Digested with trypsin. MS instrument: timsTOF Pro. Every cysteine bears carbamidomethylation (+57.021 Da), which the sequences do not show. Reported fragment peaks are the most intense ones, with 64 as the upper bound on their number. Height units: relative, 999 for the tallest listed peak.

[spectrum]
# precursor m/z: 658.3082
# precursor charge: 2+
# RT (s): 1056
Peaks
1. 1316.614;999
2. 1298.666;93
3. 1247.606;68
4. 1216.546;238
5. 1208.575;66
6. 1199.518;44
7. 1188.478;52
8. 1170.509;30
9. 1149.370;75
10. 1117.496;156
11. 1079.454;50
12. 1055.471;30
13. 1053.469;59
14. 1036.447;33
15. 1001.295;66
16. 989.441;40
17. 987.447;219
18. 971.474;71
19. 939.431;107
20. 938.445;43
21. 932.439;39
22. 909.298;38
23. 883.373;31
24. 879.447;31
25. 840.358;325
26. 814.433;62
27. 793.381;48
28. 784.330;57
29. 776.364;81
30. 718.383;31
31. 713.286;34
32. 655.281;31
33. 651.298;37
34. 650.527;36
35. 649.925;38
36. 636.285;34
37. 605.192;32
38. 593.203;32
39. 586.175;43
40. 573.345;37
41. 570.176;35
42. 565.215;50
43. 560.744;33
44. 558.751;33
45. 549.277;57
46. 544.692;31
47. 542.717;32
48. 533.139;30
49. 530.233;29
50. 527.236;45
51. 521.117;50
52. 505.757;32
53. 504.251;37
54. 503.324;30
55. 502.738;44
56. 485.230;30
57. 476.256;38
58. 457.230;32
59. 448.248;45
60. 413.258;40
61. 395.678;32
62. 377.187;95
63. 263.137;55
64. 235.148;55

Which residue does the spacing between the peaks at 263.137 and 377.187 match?
The observed gap, 114.050, agrees with the residue mass of asparagine (N), 114.043.

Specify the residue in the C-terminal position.
K = lysine.

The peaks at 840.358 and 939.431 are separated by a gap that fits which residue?
That is a gap of 99.073, so it matches valine (V) (residue mass 99.068).

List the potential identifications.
{"VYNVGQDM[+15.9949]M[+15.9949]VK": "99%"}

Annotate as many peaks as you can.
235.148 a2, 263.137 b2, 377.187 b3, 476.256 b4, 527.236 y9++, 655.281 y5, 776.364 b7, 840.358 y7, 939.431 y8, 1036.447 y9-NH3, 1053.469 y9, 1199.518 y10-NH3, 1216.546 y10

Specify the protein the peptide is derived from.
TonB-dependent receptor (BKM63_23200, A0A1J7CJE6), residues 139 to 149 (not unique: other genes encoding it, 1).

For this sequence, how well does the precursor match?
The computed m/z is 658.3047; the error is therefore +5.3 ppm.